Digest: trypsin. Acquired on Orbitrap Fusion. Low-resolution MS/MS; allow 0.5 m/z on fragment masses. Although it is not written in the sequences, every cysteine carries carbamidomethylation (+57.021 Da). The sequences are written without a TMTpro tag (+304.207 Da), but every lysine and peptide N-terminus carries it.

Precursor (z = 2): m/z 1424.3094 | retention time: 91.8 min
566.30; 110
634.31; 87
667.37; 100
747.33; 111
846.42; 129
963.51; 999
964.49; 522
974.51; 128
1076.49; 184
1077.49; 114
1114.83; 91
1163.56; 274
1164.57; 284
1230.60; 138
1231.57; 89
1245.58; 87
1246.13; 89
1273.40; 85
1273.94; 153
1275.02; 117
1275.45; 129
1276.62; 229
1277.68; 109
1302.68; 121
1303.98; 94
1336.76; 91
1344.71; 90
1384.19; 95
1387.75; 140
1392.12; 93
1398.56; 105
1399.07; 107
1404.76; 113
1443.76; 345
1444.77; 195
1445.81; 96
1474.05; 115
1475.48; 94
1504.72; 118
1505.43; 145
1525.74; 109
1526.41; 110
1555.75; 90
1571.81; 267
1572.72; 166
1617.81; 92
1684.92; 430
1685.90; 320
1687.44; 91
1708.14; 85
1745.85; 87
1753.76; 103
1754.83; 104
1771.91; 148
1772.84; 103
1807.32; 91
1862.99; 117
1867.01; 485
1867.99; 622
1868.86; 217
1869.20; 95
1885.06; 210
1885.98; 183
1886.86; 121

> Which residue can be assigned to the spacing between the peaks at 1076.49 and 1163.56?
gap=87.07; residue=serine (S); residue mass=87.03

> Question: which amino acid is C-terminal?
Lysine (K).

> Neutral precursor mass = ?
2846.604 Da [(m/z − 1.00728) × 2].

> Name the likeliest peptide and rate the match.
1. SIELVQQQNVQLSLPQATDK, probability 99%

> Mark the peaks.
y2 at 566.30, b3 at 634.31, y3 at 667.37, b4 at 747.33, b5 at 846.42, y6 at 963.51, y6 M+1 at 964.49, b6 at 974.51, y7 at 1076.49, y7 M+1 at 1077.49, y8 at 1163.56, b8 at 1230.60, b8 M+1 at 1231.57, y9 at 1276.62, y9 M+1 at 1277.68, b9 at 1344.71, y10-NH3 at 1387.75, y10 at 1404.76, b10 at 1443.76, b10 M+1 at 1444.77, b11 at 1571.81, b11 M+1 at 1572.72, y12 at 1617.81, b12 at 1684.92, b12 M+1 at 1685.90, y13 at 1745.85, b13 at 1771.91, b13 M+1 at 1772.84, b14-H2O at 1867.01, b14-NH3 at 1867.99, b14-NH3 M+1 at 1868.86, b14 at 1885.06, b14 M+1 at 1885.98